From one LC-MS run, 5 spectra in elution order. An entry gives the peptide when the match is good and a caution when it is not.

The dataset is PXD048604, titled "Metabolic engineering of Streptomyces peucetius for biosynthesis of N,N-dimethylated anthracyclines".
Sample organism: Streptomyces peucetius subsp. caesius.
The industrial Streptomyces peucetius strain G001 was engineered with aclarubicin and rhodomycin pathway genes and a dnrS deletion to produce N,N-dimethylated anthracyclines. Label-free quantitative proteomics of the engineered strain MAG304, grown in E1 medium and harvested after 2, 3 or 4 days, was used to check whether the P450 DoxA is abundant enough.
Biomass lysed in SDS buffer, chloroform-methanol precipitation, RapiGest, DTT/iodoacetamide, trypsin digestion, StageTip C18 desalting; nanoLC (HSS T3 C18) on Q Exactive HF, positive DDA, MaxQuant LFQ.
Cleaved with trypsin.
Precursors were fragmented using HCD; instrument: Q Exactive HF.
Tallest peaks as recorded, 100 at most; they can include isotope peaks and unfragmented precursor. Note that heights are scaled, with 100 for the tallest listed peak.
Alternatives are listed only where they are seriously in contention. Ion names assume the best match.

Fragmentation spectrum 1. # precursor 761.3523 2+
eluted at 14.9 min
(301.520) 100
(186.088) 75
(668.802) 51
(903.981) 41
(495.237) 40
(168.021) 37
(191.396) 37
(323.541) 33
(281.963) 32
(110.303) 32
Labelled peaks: none made
Interpretation: no peptide assigned

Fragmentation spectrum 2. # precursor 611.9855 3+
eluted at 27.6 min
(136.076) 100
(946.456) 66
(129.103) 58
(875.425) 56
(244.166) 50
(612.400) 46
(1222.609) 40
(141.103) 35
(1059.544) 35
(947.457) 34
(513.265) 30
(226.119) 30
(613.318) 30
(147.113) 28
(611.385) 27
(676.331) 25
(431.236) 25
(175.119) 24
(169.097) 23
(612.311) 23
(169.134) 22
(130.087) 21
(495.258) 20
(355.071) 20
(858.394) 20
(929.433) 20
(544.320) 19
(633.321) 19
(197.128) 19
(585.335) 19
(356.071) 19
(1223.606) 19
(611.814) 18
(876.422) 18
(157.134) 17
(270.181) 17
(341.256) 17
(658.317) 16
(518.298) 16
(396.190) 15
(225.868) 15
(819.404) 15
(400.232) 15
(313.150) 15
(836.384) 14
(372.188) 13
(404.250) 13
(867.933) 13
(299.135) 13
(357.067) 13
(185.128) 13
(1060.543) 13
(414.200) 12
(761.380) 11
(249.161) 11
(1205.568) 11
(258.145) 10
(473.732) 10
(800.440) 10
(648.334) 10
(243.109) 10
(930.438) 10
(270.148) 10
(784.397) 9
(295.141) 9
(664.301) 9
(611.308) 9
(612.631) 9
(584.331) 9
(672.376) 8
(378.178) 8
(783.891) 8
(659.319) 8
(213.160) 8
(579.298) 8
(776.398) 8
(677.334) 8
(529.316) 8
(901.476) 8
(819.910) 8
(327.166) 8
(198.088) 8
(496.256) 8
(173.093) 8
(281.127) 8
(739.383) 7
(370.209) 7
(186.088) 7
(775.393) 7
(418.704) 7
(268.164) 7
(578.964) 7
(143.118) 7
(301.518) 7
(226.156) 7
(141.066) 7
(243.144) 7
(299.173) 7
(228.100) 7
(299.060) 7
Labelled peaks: none made
Interpretation: not identified

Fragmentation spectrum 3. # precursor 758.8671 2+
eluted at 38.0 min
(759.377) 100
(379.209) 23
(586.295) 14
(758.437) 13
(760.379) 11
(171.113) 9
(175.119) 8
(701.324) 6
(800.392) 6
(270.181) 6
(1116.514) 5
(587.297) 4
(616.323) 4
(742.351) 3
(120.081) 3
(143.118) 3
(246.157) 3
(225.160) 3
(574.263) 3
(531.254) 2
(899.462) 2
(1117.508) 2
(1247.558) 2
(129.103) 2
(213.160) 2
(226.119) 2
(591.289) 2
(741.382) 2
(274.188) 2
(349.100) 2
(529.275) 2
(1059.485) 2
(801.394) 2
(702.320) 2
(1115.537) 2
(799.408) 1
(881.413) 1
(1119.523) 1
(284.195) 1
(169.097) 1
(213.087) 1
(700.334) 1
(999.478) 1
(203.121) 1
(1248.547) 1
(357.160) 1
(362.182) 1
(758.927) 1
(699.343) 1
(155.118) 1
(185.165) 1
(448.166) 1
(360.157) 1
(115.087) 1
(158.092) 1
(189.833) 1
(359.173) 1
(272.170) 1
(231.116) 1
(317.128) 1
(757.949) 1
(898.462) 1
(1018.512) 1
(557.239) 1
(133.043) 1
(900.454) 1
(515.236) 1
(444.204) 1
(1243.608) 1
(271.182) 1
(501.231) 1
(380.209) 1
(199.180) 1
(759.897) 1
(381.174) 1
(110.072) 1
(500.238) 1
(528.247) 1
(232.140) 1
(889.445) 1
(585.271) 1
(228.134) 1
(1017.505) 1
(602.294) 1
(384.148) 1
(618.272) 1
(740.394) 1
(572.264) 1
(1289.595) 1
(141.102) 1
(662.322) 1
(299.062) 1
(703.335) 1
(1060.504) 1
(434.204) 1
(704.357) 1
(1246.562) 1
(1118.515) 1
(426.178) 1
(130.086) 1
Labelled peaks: none made
Interpretation: not identified

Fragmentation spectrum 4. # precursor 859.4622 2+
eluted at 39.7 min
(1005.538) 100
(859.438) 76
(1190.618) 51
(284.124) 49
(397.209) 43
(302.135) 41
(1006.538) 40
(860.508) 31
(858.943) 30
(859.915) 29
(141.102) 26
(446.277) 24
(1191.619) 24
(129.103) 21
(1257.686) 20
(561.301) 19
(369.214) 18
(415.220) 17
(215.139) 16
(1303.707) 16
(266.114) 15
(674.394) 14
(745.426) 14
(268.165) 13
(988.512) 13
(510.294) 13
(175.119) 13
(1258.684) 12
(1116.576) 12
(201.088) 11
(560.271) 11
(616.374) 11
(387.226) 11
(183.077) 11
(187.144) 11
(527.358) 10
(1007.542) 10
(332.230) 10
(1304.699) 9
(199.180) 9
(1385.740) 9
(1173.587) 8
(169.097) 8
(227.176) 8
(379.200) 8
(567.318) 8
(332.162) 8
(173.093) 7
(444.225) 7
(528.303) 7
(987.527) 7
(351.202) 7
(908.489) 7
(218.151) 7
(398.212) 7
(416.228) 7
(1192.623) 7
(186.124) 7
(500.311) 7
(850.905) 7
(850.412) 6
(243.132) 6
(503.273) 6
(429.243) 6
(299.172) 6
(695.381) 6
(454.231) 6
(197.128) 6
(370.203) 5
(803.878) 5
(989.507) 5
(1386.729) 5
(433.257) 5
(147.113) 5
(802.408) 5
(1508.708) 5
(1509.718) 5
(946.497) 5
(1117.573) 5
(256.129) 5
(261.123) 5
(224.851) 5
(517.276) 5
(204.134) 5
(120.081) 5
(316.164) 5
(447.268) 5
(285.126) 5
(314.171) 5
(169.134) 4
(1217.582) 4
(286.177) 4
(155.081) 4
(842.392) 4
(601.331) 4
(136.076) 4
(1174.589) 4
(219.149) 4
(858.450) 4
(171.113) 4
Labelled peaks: none made
Interpretation: no reliable match

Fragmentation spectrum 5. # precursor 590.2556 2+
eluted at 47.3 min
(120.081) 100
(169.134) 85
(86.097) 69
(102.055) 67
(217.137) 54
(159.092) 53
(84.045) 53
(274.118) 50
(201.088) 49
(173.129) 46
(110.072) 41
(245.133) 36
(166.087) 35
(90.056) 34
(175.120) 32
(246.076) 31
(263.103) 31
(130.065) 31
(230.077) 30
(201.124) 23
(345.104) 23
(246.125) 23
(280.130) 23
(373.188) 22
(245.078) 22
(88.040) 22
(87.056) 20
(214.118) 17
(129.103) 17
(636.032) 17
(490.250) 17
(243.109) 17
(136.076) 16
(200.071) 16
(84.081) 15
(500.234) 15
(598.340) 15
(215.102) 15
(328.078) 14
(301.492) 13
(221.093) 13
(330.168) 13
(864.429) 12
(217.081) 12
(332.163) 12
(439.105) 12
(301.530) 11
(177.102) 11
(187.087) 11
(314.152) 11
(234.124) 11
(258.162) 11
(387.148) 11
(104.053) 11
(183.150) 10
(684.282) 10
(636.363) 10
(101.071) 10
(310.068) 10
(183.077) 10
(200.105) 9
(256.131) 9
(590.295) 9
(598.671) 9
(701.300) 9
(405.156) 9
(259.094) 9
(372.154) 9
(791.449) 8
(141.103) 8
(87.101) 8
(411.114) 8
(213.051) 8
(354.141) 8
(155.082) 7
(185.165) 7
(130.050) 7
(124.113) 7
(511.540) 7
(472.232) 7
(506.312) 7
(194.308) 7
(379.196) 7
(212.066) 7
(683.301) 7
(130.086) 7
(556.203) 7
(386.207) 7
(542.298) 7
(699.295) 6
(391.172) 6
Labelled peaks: none made
Interpretation: unidentified